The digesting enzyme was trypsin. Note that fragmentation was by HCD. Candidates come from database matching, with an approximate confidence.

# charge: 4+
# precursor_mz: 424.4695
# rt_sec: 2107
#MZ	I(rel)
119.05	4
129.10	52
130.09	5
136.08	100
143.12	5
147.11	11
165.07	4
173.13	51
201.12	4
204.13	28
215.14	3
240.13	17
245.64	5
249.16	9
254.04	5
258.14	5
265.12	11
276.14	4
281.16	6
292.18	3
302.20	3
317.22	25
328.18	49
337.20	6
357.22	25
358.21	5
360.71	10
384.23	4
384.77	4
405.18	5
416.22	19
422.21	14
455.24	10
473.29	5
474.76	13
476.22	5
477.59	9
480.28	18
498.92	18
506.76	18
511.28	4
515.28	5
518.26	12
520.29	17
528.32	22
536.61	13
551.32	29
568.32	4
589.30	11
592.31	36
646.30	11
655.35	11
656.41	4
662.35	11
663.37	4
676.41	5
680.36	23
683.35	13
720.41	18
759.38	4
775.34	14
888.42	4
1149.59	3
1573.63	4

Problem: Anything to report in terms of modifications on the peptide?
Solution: Yes, this peptide has oxidation on M11.

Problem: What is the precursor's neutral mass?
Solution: 1693.849 Da, obtained as 4 × (m/z − 1.00728).

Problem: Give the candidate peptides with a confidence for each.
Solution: SLRYYYEKGIM(ox)QK (near certain)

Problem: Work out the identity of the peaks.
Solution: 147.11 is y1 | 422.21 is y3 | 592.31 is y5 | 720.41 is y6 | 360.71 is y6 2+ | 506.76 is y8 2+ | 498.92 is y11 3+ | 536.61 is y12 3+ | 201.12 is b2 | 357.22 is b3 | 520.29 is b4 | 683.35 is b5 | 129.10 is y1-H2O | 130.09 is y1-NH3 | 258.14 is y2-NH3 | 358.21 is y3-CH4SO | 405.18 is y3-NH3 | 518.26 is y4-NH3 | 528.32 is y5-CH4SO | 656.41 is y6-CH4SO | 416.22 is y7-H2O 2+ | 474.76 is y8-CH4SO 2+ | 173.13 is a2 | 655.35 is a5 | 646.30 is int(RYYY) | 136.08 is imm Y

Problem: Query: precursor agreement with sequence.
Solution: Calculated m/z 424.4697 implies an error of -0.5 ppm.

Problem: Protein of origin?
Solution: ETS translocation variant 4 (ETV4, P43268), residues 398 to 410 (shared; other genes: 2).

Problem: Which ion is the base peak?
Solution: m/z 136.08 is imm Y: the immonium ion of tyrosine.

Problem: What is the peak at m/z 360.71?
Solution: The peak at m/z 360.71 is y6 2+: the last 6 residues (KGIMQK), charge 2+.